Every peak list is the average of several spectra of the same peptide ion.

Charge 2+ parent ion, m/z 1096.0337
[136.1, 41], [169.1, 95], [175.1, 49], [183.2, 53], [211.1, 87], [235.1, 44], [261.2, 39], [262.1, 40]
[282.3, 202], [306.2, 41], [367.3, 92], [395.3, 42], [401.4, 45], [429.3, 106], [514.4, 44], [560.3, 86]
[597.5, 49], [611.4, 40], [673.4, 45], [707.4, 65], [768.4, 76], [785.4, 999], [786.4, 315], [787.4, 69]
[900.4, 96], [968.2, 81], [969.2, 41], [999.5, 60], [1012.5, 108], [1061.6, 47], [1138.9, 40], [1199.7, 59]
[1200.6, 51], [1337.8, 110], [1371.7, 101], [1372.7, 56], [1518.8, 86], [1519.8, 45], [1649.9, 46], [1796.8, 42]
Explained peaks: 785.4 = y(7)+, 786.4 = y(7)+ 13C, 282.3 = b(3)+, 1371.7 = y(13)+, 900.4 = y(8)+, 367.3 = a(4)+, 211.1 = b(2)+, 1518.8 = y(14)+, 768.4 = y(7)-NH3+, 999.5 = y(9)+, 1199.7 = y(11)+, 1372.7 = y(13)+ 13C, 183.2 = a(2)+, 1200.6 = y(11)+ 13C, 175.1 = y(1)+, 1061.6 = b(10)-H2O+, 1649.9 = y(15)+, 673.4 = b(6)+, 1519.8 = y(14)+ 13C, 514.4 = a(5)+, 395.3 = b(4)+, 1796.8 = y(16)+
Shortlist: {"IPAIFMFGDSIVDPGNNNNR": "99%"}
Modifications: none; Elemental formula: C96H147N27O30S; Theoretical neutral mass: 2190.0528 Da; Matched intensity: 70%; Bonds covered: 11 of 19; Order taken from the database: I1-P2, G8-D9, S10-I11, P14-N19

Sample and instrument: Sample source (organism): Zea mays. Fragmentation was carried out by HCD. Fragment m/z values are accurate only to about 0.5.